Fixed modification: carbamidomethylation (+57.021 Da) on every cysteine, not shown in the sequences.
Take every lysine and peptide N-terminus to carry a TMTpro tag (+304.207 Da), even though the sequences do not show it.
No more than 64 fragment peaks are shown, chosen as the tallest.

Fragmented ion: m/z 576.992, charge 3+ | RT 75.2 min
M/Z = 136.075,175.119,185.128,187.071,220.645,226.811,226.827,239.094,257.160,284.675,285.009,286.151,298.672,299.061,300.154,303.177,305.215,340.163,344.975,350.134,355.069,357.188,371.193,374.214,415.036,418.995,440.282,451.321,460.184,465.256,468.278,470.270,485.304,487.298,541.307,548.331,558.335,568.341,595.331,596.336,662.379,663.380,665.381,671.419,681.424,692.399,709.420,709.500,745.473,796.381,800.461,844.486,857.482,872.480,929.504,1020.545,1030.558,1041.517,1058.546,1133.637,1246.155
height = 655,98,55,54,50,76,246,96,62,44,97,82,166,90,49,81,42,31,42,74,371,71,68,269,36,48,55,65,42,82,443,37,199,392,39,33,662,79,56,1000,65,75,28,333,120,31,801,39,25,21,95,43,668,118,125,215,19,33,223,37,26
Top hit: YQLYGELALAQR (confidence 99%)
Mods: only the fixed ones
Share of listed intensity explained: 76%
Cleavages seen: 11 of 11
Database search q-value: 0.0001
Measured neutral mass: 1727.954 Da
Peak identities:
175.119: y1
303.177: y2
374.214: y3
487.298: y4
558.335: y5
671.419: y6
800.461: y7
857.482: y8
1020.545: y9
1133.637: y10
468.278: b1
596.336: b2
709.420: b3
872.480: b4
929.504: b5
1058.546: b6
286.151: y2-NH3
357.188: y3-NH3
470.270: y4-NH3
541.307: y5-NH3
692.399: b3-NH3
1041.517: b6-NH3
440.282: a1
568.341: a2
681.424: a3
844.486: a4
1030.558: a6
185.128: internal LA
187.071: internal GE
300.154: internal GEL
350.134: internal YGE
371.193: internal GELA
136.075: Y immonium
305.215: cleaved tag

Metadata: Digestion of the proteins employed trypsin. What were the spectra measured on? Orbitrap Fusion Lumos.